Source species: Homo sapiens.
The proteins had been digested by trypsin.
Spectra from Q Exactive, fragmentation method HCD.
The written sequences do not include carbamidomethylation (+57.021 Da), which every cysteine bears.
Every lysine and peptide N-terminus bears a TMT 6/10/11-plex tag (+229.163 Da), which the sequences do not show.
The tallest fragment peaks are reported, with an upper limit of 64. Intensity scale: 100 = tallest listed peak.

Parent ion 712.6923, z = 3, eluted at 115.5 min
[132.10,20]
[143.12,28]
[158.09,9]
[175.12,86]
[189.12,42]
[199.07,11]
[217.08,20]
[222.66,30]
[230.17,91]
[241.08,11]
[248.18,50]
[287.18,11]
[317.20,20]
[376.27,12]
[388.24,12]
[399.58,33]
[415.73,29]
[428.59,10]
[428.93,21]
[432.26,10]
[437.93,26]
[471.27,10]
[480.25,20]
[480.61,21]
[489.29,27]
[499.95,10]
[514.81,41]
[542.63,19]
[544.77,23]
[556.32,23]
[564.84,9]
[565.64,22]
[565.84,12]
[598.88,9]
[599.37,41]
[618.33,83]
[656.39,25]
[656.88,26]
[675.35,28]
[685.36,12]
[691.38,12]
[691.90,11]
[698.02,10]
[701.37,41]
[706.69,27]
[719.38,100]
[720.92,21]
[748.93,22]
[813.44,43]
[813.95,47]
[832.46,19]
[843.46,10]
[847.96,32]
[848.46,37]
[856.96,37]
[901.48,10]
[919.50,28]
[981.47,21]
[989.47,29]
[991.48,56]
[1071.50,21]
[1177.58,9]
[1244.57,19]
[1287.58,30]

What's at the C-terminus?
The residue is arginine (R).

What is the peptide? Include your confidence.
SATETLSEEEQEELRR, confident, 99%

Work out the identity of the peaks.
y1 +R (175.12); y3++ +LR (222.66); y4++ +E (287.18); y6++ +QE (415.73); y7++ +E (480.25); y8++ +E (544.77); b1 +S (317.20); b2 +A (388.24); b3 +T (489.29); b4 +E (618.33); b5 +T (719.38); b6 +L (832.46); b7 +S (919.50); b9 +EE (1177.58); b15++ (981.47); y1-NH3 (158.09); y4-NH3 (556.32); y5-NH3 (685.36); y8-NH3 (1071.50); y10-NH3 (1287.58); b3-H2O (471.27); b5-H2O (701.37); b7-H2O (901.48); a5 (691.38); p-H2O+++ (706.69); int. SE-H2O (199.07); int. SE (217.08); intact tag (230.17)

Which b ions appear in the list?
b1, b2, b3, b4, b5, b6, b7, b9 and b15.

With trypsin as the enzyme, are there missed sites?
Yes, 1; the enzyme did not cut after R15.

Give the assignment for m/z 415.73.
m/z 415.73, ion y6++, the last 6 residues (QEELRR), charge 2+.